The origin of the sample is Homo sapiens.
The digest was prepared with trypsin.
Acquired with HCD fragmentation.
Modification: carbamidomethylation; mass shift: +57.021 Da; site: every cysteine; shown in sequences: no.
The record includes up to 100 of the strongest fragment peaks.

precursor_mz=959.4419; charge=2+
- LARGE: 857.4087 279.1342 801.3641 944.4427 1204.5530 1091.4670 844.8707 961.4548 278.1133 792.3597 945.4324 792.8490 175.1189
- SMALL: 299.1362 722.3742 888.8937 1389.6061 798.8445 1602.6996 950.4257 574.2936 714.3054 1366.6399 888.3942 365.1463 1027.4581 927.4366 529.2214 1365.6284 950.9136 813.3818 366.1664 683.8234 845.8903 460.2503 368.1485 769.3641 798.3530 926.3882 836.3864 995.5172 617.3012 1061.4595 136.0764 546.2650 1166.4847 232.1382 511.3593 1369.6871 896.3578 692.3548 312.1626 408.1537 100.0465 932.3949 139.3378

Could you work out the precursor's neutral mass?
The expression (m/z − 1.00728) × 2 evaluates to 1916.869 Da.

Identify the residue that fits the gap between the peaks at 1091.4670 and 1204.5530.
The residue mass of leucine or isoleucine (L/I) is 113.0841, which matches the gap of 113.0860.

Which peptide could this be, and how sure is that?
AASSPDGQLM[Oxidation]SPGENGEVR (secure, 99%)

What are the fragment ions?
175.12: y1
299.14: b4-H2O
460.25: y4
529.22: b6
574.29: y5
714.31: b8
769.36: y15-CH4SO 2+
792.36: y15-H2O 2+
792.85: y15-NH3 2+
801.36: y15 2+
844.87: y16 2+
857.41: y8
888.39: y17 2+
888.89: y17 2+ M+1
927.44: prec-CH4SO 2+
944.44: y9
950.43: prec-H2O 2+
950.91: prec-NH3 2+
1061.46: b11
1091.47: y10
1204.55: y11

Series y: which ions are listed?
y1, y4, y5, y8, y9, y10, y11, y15, y16 and y17.

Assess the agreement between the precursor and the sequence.
Against the calculated m/z of 959.4340, the error is +8.2 ppm.

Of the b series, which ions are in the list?
b6, b8 and b11.